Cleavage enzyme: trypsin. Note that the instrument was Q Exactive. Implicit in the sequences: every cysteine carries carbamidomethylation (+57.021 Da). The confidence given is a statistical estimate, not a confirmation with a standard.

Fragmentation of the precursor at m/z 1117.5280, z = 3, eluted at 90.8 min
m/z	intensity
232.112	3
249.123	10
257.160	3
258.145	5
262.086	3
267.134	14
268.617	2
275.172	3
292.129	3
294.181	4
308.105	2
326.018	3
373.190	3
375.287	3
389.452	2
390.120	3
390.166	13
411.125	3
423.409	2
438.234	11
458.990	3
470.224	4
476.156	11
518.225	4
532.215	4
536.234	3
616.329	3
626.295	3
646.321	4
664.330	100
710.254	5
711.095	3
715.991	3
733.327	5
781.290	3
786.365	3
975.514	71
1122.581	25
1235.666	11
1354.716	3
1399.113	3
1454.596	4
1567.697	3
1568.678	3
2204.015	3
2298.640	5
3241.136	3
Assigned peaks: y2 +QK = 275.172; y3 +Y = 438.234; y5 +PE = 664.330; y8 +PTI = 975.514; y9 +F = 1122.581; y10 +L = 1235.666; b4 = 476.156; b6 +FS = 710.254; b7 +A = 781.290; b15 = 1454.596; y2-H2O = 257.160; y2-NH3 = 258.145; y5-H2O = 646.321; TC internal = 262.086; YQ internal = 292.129; CF internal = 308.105; CVL internal = 373.190; PEY internal = 390.166; PEYQ internal = 518.225
Candidates:
1) SNNCFSAGTTGSGNVISTTCVLFPTIPEYQK, 0.90
Modifications: only the fixed ones | Formula: C144H224N38O50S2 | Theoretical neutral mass: 3349.5595 Da | Error: +0.8 ppm | Explained intensity: 73% | Measured neutral mass: 3349.562 Da | Order not fixed by the main ion series: S1-C4, F5-S6, G8-V15, I16-V21, P24-I26, P27-E28, Q30-K31